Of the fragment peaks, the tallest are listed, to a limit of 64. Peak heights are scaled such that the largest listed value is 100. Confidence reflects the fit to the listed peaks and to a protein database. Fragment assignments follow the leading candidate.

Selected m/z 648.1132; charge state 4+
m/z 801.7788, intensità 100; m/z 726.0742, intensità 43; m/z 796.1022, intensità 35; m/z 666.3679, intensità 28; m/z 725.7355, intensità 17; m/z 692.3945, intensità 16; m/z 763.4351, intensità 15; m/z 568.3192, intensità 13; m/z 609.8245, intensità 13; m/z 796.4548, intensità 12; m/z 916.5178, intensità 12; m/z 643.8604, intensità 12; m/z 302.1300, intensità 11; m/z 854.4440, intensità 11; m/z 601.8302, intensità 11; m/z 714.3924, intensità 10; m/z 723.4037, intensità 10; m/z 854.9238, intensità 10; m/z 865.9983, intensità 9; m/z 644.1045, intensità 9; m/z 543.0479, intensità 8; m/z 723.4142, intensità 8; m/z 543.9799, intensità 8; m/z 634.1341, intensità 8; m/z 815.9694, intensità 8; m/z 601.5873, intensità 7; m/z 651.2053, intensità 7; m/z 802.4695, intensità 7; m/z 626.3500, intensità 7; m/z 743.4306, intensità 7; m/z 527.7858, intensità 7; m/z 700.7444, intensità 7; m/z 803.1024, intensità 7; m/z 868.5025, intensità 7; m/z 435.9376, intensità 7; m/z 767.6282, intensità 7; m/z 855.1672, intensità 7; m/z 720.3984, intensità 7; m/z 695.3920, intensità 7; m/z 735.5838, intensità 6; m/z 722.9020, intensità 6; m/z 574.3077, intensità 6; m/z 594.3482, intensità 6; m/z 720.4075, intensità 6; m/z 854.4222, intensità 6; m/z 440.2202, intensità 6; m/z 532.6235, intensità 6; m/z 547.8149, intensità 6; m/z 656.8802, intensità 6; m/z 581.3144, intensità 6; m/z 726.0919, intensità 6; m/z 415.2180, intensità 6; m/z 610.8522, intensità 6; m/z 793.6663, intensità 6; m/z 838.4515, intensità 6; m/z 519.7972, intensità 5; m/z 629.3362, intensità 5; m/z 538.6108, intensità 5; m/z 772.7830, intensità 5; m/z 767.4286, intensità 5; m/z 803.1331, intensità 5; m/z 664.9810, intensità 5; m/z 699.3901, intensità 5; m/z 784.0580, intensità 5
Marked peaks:
y(4): 440.2202
y(5): 568.3192
y(10)^2+: 574.3077
y(11)^2+: 609.8245
y(12)^2+: 666.3679
y(13)^2+: 722.9020
y(15)^3+: 543.9799
y(16)^2+: 865.9983
y(17)^2+: 916.5178
y(20)^3+: 725.7355
y(21)^3+: 763.4351
y(22)^3+: 801.7788
y(22)^4+: 601.5873
y(23)^4+: 626.3500
b(3): 302.1300
b(4): 415.2180
y(13)-17^2+: 714.3924
precursor-17^4+: 643.8604
y(13)^2+ iso1: 723.4037
y(20)^3+ iso1: 726.0742
Candidate: SVDLTNKTTGKLIAQGRHTKHLGN (confidence 99%)
Chemical formula: C110H189N37O35 | Calculated mass: 2588.4147 Da | Explained intensity: 50% | Bonds covered: 13 of 23 | From protein: Acyl-coenzyme A thioesterase 13 (Acot13, Q9CQR4) | Location: 117-140 | Stretches of unproven order: T5-K7, G10-K11, Q15-T19, H21-N24

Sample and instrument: Origin (species): Mus musculus. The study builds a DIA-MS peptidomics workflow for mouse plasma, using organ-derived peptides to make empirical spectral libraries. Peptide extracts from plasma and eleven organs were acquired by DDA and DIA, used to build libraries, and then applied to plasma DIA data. Experimental condition: material: kidney; extract: endogenous peptide extract. Protease: none. Instrument = timsTOF HT.